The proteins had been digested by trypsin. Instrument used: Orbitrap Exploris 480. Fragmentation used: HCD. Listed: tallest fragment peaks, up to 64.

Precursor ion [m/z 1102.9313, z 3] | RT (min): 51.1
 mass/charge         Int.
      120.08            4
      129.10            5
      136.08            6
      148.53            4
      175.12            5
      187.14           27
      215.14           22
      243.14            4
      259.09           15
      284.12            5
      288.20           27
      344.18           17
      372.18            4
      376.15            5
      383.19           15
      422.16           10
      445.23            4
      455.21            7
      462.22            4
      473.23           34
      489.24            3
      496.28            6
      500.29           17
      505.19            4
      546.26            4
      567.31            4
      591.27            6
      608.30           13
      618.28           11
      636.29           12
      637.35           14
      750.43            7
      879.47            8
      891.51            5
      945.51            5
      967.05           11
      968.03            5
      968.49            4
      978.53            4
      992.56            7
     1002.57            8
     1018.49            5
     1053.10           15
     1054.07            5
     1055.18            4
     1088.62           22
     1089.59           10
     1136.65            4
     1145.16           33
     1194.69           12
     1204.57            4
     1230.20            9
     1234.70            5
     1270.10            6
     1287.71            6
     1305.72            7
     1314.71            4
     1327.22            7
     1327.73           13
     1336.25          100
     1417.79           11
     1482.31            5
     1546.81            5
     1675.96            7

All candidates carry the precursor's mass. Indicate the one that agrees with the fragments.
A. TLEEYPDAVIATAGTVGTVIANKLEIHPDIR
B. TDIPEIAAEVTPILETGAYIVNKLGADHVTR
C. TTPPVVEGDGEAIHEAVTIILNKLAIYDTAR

A fits best.

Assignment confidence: 0.99
Peaks accounted for: y26++ (1336.25) | b4 (473.23) | y22++ (1145.16) | y2 (288.20) | a2 (187.14) | b2 (215.14) | y21++ (1088.62) | b3 (344.18) | y4 (500.29) | int EE (259.09) | y20++ (1053.10) | int PDAV (383.19) | y5 (637.35) | y26-NH3++ (1327.73) | a5 (608.30) | b5 (636.29) | y23++ (1194.69) | b5-H2O (618.28) | y18++ (967.05) | y27++ (1417.79) | int EEY (422.16) | y24++ (1230.20) | y7 (879.47) | y19++ (1002.57) | y6 (750.43) | y8 (992.56) | b26-NH3++ (1327.22) | b4-H2O (455.21) | y11 (1305.72) | y15 (1675.96) | y25++ (1287.71) | immonium Y (136.08) | int PDAVI (496.28) | y29++ (1546.81) | int PDA (284.12) | y28++ (1482.31) | b9 (1018.49) | int YPD (376.15) | y1 (175.12) | y10 (1234.70) | int PDAVIA (567.31) | y22-NH3++ (1136.65) | int LEE (372.18) | int EYPD (505.19) | a4 (445.23) | int LE (243.14)